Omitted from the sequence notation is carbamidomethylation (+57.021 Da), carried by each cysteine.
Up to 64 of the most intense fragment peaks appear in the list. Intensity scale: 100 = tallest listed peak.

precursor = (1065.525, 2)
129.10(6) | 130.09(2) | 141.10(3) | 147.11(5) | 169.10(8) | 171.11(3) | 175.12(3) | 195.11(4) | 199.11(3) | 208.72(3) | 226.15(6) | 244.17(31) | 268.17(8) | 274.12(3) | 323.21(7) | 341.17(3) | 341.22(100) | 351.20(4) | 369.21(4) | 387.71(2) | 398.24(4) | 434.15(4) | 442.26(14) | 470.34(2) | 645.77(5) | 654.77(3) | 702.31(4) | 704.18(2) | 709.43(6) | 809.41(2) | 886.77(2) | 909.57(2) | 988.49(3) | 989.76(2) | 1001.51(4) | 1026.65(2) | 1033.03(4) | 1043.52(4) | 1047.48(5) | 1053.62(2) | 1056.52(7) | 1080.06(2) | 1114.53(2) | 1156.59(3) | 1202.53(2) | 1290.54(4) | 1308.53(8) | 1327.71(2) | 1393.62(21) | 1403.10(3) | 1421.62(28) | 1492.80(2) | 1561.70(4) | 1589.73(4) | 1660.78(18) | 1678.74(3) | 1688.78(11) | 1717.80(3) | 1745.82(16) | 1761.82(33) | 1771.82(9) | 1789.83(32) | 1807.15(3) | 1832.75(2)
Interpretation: SWCPERNFSGSIPAVTPPK [very strong]
PTMs: only the fixed ones
Explained intensity: 78%
Backbone bonds with an ion: 8 of 18
Stretches of unproven order: S1-W2, P4-S11, P13-V15
Assignments:
y1-H2O+	129.10
y1-NH3+	130.09
int(PA-CO)	141.10
y1+	147.11
int(PA)	169.10
int(AV)	171.11
int(PP)	195.11
int(TP)	199.11
y2-H2O+	226.15
y2+	244.17
int(PAV)	268.17
b2+	274.12
y3-H2O+	323.21
y3+	341.22
int(SIPA)	369.21
b3+	434.15
y4+	442.26
b11-H2O++	645.77
b11++	654.77
b12-H2O++	702.31
y7+	709.43
p-H2O++	1056.52
b11+	1308.53
a12+	1393.62
b12+	1421.62
a15+	1660.78
b15+	1688.78
a16+	1761.82
b16-H2O+	1771.82
b16+	1789.83

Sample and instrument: Experimental condition: run type: standard. Dissociation method: HCD. No biological sample was used; the peptides were synthesised.